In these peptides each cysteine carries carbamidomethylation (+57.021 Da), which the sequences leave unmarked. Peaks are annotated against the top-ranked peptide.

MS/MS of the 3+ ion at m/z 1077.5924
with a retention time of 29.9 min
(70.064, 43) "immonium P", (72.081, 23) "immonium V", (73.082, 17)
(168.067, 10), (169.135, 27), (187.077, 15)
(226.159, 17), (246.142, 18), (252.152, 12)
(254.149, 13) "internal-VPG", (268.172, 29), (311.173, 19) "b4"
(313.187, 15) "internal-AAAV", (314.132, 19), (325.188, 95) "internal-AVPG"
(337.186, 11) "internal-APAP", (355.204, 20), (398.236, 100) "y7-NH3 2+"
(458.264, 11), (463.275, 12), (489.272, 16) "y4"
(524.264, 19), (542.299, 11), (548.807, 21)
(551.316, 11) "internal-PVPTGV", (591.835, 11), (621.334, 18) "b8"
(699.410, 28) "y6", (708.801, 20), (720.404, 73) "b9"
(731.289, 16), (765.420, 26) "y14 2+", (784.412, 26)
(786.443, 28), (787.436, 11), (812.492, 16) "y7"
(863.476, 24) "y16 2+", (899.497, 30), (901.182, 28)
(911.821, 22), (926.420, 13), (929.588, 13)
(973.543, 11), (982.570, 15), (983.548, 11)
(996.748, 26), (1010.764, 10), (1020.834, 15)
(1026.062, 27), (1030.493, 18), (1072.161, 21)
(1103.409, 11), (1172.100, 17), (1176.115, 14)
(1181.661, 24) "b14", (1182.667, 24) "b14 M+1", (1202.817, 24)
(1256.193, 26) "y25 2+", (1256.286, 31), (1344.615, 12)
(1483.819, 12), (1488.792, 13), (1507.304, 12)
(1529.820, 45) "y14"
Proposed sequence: AAPAPAAAVPPPAVPGVAPVPTGVFTDIPISNIR
Confidence in the match: 90%
PTMs: none | Molecular formula: C150H240N38O41 | Mass error: -9.6 ppm | Explained intensity: 46% | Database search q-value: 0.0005 | Observed mass: 3229.755 Da

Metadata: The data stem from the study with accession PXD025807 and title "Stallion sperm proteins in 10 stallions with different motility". The sample was obtained from Equus caballus. Recorded for this sample: material: spermatozoa; method: reversed-phase UHPLC, positive ESI, Q-TOF, auto MS/MS, label-free. The digesting enzyme was trypsin. Method used for fragmentation: CID.